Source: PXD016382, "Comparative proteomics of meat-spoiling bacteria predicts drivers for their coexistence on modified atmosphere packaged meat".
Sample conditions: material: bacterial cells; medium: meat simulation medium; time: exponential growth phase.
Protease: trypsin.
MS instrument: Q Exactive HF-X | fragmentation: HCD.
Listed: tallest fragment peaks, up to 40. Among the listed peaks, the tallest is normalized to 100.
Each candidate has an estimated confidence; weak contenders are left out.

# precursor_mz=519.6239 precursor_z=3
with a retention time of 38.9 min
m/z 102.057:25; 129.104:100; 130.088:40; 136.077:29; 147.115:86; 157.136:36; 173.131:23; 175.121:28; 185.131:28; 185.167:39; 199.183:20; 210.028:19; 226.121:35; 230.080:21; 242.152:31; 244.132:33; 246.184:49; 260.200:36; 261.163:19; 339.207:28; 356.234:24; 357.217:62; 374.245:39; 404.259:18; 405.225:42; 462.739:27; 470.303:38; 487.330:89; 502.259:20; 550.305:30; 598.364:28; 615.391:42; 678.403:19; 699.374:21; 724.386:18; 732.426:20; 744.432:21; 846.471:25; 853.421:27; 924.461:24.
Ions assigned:
| m/z | ion |
|---|---|
| 147.115 | y1 |
| 246.184 | y2 |
| 374.245 | y3 |
| 487.330 | y4 |
| 615.391 | y5 |
| 744.432 | y6 |
| 244.132 | b2 |
| 357.217 | b3 |
| 470.303 | b4 |
| 699.374 | b6 |
| 129.104 | y1-H2O |
| 130.088 | y1-NH3 |
| 356.234 | y3-H2O |
| 598.364 | y5-NH3 |
| 226.121 | b2-H2O |
| 339.207 | b3-H2O |
| 924.461 | b8-H2O |
| 230.080 | internal ND |
| 242.152 | internal QL |
| 102.057 | E immonium |
Proposed peptide: DKLLNDNEQLQVK
Reliability: 90%
PTMs: none; Chemical formula: C66H113N19O24; Error: +18.8 ppm; Backbone bonds with an ion: 10 of 12; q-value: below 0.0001; Organism: Leuconostoc gelidum; Order taken from the database: D1-K2, N5-D6